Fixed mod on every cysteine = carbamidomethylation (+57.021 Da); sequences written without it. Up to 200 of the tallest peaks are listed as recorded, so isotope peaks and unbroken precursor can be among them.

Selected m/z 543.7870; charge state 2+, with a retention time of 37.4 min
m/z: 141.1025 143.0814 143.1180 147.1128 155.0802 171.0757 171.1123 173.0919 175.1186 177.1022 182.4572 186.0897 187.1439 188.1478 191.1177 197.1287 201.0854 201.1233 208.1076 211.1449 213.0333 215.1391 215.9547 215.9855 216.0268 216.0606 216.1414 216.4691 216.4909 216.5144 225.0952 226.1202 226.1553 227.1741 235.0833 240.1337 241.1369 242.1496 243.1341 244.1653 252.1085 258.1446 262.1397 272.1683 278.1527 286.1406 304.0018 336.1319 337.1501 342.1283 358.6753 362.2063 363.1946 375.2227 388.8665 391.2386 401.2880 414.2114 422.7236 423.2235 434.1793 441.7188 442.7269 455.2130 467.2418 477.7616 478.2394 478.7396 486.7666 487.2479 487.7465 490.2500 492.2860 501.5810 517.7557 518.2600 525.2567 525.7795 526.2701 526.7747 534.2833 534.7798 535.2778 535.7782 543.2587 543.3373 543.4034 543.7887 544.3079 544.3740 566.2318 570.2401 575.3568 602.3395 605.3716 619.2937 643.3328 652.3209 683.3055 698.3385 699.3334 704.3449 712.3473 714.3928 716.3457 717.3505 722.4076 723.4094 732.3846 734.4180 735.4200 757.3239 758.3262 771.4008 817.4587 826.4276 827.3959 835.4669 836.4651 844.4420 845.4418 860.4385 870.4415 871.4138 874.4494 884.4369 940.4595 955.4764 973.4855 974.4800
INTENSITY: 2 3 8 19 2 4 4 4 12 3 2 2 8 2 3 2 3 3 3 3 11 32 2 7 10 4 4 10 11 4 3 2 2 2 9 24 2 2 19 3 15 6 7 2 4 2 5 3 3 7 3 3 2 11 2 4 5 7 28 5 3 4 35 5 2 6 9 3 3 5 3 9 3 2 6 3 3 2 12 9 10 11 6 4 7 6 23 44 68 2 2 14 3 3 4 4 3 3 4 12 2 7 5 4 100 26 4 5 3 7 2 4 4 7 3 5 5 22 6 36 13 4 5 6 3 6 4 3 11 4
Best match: IEKPEDLDK
Match probability: 99%
Modified residues: none | Monoisotopic mass: 1085.5605 Da | Error: -0.9 ppm | Intensity explained: 48% | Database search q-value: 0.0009 | Protein: Glutathione S-transferase A1 (GSTA1, Q28035) | Position in protein: 35-43 | Precursor neutral mass: 1085.559 Da | Specificity: one end was not made by the enzyme | Residues the ladder does not order: none
Identified fragments: 716.3457 = y6; 543.7887 = prec++; 844.4420 = y7; 215.1391 = a2; 422.7236 = y7++; 717.3505 = y6 iso1; 240.1337 = internal EK-H2O; 147.1128 = y1; 243.1341 = b2; 570.2401 = internal PEDLD; 845.4418 = y7 iso1; 698.3385 = y6-H2O; 534.7798 = prec-H2O++; 375.2227 = y3; 973.4855 = y8; 478.2394 = y8-H2O++; 490.2500 = y4; 414.2114 = y7-NH3++; 342.1283 = internal PED; 262.1397 = y2; 535.2778 = prec-H2O++ iso1; 258.1446 = internal EK; 455.2130 = internal PEDL; 423.2235 = y7++ iso1; 826.4276 = y7-H2O; 712.3473 = b6; 487.2479 = y8++; 619.2937 = y5; 535.7782 = prec-H2O++ iso2; 940.4595 = b8; 478.7396 = y8-H2O++ iso1; 955.4764 = y8-H2O; 487.7465 = y8++ iso1; 358.6753 = y6++; 241.1369 = internal EK-H2O iso1; 226.1553 = internal KP

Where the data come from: The origin of the sample is Bos taurus. Recorded for this sample: material: testes parenchyma. Proteolysis: trypsin. Instrument: Q Exactive (fragmentation by HCD).